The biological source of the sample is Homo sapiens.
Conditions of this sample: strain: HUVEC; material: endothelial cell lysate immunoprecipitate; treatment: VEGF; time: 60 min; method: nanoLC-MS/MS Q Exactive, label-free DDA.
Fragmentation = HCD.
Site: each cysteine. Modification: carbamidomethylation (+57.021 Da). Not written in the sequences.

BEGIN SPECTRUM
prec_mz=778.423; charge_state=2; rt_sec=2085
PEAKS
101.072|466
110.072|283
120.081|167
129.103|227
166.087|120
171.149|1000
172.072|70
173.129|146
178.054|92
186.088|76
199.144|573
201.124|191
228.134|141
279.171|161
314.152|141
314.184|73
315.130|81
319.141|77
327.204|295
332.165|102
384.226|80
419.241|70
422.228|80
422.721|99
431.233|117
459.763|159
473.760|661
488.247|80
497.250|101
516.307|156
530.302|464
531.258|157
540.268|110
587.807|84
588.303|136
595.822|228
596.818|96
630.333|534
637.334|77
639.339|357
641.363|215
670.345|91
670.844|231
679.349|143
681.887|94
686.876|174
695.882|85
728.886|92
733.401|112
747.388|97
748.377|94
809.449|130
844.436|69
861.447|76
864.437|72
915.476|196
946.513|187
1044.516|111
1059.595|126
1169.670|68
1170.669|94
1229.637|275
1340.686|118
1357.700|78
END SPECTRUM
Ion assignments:
101.07,imm Q
110.07,imm H
120.08,imm F
166.09,y1
171.15,a2
173.13,internal SL-CO
186.09,internal QG
199.14,b2
201.12,internal SL
228.13,internal VQ
279.17,y2
314.15,internal LMS-H2O
314.18,internal QGK
327.20,b3
332.17,internal LMS
384.23,b4
419.24,internal PAHL
473.76,b9++
530.30,b10++
595.82,b11++
630.33,b12-H2O++
639.34,b12++
641.36,b6
670.35,y12-H2O++
670.84,y12-NH3++
679.35,y12++
686.88,b13-H2O++
695.88,b13++
728.89,y13++
747.39,y6
809.45,b8
915.48,y8
946.51,b9
1044.52,y9
1059.60,b10
1229.64,y11
1357.70,y12
Best hit: VVQGKEPAHLMSLF, confident, 99%
PTMs: none
Molecular formula: C71H114N18O19S
Calculated mass: 1554.8228 Da
Matched intensity: 75%
Protein: Gelsolin (GSN, P06396)
Protein's organism: Homo sapiens
Measured neutral mass: 1554.831 Da
Order not shown by the fragments: P7-A8